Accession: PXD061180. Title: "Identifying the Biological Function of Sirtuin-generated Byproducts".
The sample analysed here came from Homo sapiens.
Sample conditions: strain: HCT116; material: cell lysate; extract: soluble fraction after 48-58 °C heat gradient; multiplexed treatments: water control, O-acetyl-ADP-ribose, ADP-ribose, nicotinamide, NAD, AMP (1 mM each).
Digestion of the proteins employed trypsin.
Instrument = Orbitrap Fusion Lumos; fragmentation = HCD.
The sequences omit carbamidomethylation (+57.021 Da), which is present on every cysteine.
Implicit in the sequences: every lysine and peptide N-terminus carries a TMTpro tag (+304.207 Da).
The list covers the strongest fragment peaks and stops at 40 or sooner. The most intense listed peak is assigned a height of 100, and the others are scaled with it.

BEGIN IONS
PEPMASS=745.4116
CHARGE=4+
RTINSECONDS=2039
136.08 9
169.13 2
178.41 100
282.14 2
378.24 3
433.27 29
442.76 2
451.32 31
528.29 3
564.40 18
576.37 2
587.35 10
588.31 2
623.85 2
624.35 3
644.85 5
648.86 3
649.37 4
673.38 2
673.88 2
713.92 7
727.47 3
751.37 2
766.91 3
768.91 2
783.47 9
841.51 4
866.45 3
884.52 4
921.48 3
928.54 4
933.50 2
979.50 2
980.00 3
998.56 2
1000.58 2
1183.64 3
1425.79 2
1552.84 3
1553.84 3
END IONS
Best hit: QPGPVTNGQLQQPTTGAASGGYIK (99%)
Chemical formula: C118[13C]14H214N32[15N]4O41 | Theoretical neutral mass: 2977.6118 Da | Explained intensity: 44% | Bonds covered: 12 of 23 | From protein: Synaptosomal-associated protein 23 (SNAP23, O00161) | Organism: Homo sapiens | Measured neutral mass: 2977.617 Da
Peak annotations: {"y(1)": 451.32, "y(2)": 564.40, "y(3)": 727.47, "y(5)": 841.51, "y(6)": 928.54, "b(1)": 433.27, "b(3)": 587.35, "b(5)": 783.47, "b(6)": 884.52, "b(7)": 998.56, "b(9)": 1183.64, "b(12)": 1552.84, "imm. Y": 136.08, "b(12) isotope": 1553.84}